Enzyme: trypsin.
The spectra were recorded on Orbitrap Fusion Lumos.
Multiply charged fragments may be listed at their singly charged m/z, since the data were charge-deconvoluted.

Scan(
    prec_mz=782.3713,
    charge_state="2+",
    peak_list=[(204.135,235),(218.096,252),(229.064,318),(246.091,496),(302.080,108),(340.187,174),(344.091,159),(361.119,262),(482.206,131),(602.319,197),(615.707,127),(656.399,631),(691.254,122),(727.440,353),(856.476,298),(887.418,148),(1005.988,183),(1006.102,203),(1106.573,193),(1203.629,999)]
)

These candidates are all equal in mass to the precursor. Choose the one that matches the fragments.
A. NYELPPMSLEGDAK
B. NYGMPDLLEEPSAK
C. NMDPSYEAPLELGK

The answer is C. Tally of matched b and y ions: 0 for A, 0 for B and 9 for C.

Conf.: high
Assignments: [(204.135, "y2"), (218.096, "a2"), (229.064, "b2-NH3"), (246.091, "b2"), (340.187, "PLE internal"), (344.091, "b3-NH3"), (361.119, "b3"), (602.319, "y11 2+"), (656.399, "y6"), (727.440, "y7"), (856.476, "y8"), (1106.573, "y10"), (1203.629, "y11")]